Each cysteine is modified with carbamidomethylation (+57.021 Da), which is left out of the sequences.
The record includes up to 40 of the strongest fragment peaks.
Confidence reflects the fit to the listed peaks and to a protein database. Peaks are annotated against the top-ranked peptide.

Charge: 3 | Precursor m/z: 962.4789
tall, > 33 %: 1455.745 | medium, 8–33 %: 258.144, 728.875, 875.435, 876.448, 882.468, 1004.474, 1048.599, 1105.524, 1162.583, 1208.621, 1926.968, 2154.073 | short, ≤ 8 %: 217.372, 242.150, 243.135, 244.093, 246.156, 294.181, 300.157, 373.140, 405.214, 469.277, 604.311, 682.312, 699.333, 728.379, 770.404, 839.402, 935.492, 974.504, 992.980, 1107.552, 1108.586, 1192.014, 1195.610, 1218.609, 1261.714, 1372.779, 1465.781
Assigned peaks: y2 at 246.156; y7 at 875.435; y8 at 1004.474; y9 at 1105.524; y10 at 1218.609; b7 at 882.468; b11-H2O(2+) at 604.311
Proposed sequence: RQQQVIEGAQSLEAELTEWQESVAR (90%)
Monoisotopic mass: 2884.4315 Da
Error: -5.8 ppm
Share of listed intensity explained: 16%
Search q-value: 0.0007
Protein: Rab5 GDP/GTP exchange factor isoform X1 (rabgef1, A0A8M3AWV2)
Protein's organism: Danio rerio
Observed mass: 2884.415 Da
Order not fixed by the main ion series: R1-E7, G8-E15, W19-V23, A24-R25

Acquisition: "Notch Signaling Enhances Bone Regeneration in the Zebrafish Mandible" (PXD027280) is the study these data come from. The sample is from Danio rerio. Sample details: material: regenerating mandible tissue. The proteins underwent trypsin digestion. Instrument: Q Exactive HF. Peaks come from MaxQuant's processed lists, in which most multiply charged fragments are given as 1+.